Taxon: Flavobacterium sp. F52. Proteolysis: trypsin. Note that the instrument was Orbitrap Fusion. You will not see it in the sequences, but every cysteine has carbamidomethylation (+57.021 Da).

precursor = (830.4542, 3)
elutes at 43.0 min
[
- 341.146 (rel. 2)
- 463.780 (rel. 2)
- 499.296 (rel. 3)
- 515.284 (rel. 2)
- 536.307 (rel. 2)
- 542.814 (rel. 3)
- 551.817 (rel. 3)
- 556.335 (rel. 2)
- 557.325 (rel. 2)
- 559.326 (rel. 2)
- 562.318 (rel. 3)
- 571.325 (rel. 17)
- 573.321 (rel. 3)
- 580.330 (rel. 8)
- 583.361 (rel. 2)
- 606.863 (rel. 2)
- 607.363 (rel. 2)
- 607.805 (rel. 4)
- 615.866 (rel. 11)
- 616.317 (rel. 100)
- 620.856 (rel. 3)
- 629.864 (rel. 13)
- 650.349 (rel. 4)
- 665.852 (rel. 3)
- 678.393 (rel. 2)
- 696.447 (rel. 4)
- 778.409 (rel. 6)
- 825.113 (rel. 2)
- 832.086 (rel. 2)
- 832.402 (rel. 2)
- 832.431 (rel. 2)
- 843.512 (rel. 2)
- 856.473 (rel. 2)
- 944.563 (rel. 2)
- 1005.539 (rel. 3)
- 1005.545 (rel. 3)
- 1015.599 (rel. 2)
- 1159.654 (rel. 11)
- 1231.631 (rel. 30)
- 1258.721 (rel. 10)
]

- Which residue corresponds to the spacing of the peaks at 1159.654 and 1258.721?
  It works out to 99.067, which fits valine (V) (residue mass 99.068).

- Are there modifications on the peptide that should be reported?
  The answer is no.

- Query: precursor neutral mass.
  From (m/z − 1.00728) × 3 we get 2488.341 Da.

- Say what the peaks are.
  {"y4": 536.31, "y5 +N": 650.35, "y6 +Q": 778.41, "y8 +NL": 1005.54, "y10 +PE": 1231.63, "y10++": 616.32, "y11++ +V": 665.85, "b5": 583.36, "b6 +L": 696.45, "b7 +F": 843.51, "b8 +T": 944.56, "b9 +A": 1015.60, "b10++ +S": 551.82, "b11 +G": 1159.65, "b11++": 580.33, "b12 +V": 1258.72, "b12++": 629.86, "b13++ +P": 678.39, "b16++ +ENL": 856.47, "y10-NH3++": 607.81, "b8-H2O++": 463.78, "b9-H2O++": 499.30, "b10-H2O++": 542.81, "b11-H2O++": 571.33, "b12-H2O++": 620.86, "int. PEN": 341.15}

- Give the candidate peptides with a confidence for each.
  {"KPMLILFTASGVPENLQNEIFK": "99%"}